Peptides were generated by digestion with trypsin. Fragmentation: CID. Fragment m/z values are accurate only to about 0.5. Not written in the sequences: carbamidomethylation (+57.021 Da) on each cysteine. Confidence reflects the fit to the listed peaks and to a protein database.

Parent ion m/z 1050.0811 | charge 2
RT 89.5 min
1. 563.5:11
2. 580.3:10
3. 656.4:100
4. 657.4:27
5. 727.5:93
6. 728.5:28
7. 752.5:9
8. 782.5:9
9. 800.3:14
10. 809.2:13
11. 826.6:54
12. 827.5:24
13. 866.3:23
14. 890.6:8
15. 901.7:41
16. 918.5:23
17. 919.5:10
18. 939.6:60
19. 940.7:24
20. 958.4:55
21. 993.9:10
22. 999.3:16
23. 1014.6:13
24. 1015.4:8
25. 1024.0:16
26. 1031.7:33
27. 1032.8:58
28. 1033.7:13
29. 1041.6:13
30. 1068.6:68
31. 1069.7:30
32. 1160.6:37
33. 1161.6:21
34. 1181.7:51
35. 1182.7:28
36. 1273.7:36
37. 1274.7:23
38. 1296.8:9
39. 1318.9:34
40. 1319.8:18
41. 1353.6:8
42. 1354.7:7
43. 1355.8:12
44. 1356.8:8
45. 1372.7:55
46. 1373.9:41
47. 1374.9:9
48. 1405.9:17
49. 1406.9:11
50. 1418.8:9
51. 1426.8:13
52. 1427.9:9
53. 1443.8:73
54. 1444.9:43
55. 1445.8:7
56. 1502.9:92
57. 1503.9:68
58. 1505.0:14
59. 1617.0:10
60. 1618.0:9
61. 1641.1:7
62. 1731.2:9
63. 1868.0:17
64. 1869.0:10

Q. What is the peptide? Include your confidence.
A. IALANNPSHLEIVAPVVEGR - 99%

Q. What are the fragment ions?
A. 656.4 y6, 727.5 y7, 826.6 y8, 939.6 y9, 1068.6 y10, 1181.7 y11, 1318.9 y12, 1405.9 y13, 1502.9 y14, 1617.0 y15, 809.2 y15(2+), 866.3 y16(2+), 901.7 y17(2+), 958.4 y18(2+), 993.9 y19(2+), 918.5 b9, 1031.7 b10, 1160.6 b11, 1273.7 b12, 1372.7 b13, 1443.8 b14, 1868.0 b18, 580.3 b6-NH3, 1014.6 b10-NH3, 1355.8 b13-NH3, 1426.8 b14-NH3, 890.6 a9, 657.4 y6 13C, 728.5 y7 13C, 827.5 y8 13C, 919.5 b9 13C, 940.7 y9 13C, 1015.4 b10-NH3 13C, 1069.7 y10 13C, 1161.6 b11 13C, 1182.7 y11 13C, 1274.7 b12 13C, 1319.8 y12 13C, 1356.8 b13-NH3 13C, 1373.9 b13 13C, 1406.9 y13 13C, 1427.9 b14-NH3 13C, 1444.9 b14 13C, 1503.9 y14 13C, 1618.0 y15 13C, 1869.0 b18 13C

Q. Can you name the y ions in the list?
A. y6, y7, y8, y9, y10, y11, y12, y13, y14, y15, y16, y17, y18 and y19.